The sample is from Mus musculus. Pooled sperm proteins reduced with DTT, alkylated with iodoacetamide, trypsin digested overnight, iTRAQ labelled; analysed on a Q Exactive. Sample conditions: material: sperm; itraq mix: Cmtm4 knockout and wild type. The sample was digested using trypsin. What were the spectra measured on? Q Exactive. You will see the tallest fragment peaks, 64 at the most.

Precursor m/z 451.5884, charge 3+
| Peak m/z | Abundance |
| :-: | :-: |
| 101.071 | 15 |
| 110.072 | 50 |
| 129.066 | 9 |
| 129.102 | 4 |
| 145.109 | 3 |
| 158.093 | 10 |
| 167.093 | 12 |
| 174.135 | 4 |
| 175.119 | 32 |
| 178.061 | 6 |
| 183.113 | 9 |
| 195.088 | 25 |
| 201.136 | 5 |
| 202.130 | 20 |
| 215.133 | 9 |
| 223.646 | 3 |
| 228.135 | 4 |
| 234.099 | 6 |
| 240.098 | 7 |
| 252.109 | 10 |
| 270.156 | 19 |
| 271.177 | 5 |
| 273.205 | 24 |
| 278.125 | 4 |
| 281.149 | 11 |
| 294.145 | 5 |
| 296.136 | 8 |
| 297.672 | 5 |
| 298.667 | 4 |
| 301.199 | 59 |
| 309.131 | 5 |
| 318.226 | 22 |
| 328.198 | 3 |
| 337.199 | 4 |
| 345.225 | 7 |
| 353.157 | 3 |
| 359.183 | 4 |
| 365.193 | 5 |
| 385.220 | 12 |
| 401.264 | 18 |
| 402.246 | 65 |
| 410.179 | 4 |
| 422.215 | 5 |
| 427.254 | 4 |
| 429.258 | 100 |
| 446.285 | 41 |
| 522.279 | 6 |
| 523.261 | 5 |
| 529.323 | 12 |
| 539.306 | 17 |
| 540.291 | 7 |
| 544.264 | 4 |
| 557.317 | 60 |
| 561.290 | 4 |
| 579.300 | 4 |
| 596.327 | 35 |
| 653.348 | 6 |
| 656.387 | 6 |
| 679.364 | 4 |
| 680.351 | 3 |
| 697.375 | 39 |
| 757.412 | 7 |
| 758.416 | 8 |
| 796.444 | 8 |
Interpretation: [iTRAQ4plex]-GVQQVTGHGGLR (confidence 0.99)
PTMs: an iTRAQ 4-plex tag on the N-terminus | Chemical formula: C54[13C]3H97N20[15N]O17 | Precursor mass error: -0.6 ppm | Protein: NADH dehydrogenase [ubiquinone] 1 alpha subcomplex subunit 12 (Ndufa12, Q7TMF3)
Annotated peaks: 175.119 (y1 +R); 345.225 (y3 +GL); 402.246 (y4 +G); 539.306 (y5 +H); 270.156 (y5++); 596.327 (y6 +G); 298.667 (y6++); 697.375 (y7 +T); 796.444 (y8 +V); 202.130 (b1 +[iTRAQ4plex]-G); 301.199 (b2 +V); 429.258 (b3 +Q); 557.317 (b4 +Q); 656.387 (b5 +V); 158.093 (y1-NH3); 271.177 (y2-NH3); 328.198 (y3-NH3); 385.220 (y4-NH3); 522.279 (y5-NH3); 579.300 (y6-NH3); 679.364 (y7-H2O); 680.351 (y7-NH3); 540.291 (b4-NH3); 174.135 (a1); 273.205 (a2); 401.264 (a3); 529.323 (a4); 167.093 (int. GH-CO); 195.088 (int. GH); 228.135 (int. VQ); 252.109 (int. GHG); 278.125 (int. TGH-H2O); 296.136 (int. TGH); 309.131 (int. GHGG); 353.157 (int. TGHG); 365.193 (int. HGGL); 101.071 (immonium Q); 110.072 (immonium H); 145.109 (tag ion)